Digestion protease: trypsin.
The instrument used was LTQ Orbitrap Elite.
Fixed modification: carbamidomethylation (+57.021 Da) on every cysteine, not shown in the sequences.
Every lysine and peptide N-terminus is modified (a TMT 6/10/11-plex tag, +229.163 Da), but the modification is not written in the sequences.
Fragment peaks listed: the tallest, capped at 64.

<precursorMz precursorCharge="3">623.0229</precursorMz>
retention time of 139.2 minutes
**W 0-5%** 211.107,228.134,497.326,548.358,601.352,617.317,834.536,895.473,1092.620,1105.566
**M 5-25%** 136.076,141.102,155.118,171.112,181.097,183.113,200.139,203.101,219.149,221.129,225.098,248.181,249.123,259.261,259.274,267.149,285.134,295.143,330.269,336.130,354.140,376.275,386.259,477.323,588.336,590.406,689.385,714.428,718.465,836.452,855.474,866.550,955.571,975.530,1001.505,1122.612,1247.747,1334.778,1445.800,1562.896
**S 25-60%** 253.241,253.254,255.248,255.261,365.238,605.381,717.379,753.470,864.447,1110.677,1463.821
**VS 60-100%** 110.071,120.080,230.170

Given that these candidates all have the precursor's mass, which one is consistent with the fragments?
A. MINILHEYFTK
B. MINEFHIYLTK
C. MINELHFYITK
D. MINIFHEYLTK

Candidate B, MINEFHIYLTK. Ion types: b and y; matched: 3 for A, 9 for B, 6 for C and 5 for D.

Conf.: near certain, 99%
What each peak is: y1 (376.275), y2 (477.323), y3 (590.406), y4 (753.470), y5 (866.550), b3 (588.336), b4 (717.379), b5 (864.447), b6 (1001.505), a4 (689.385), a5 (836.452), immonium H (110.071), immonium F (120.080), immonium Y (136.076), intact tag (230.170)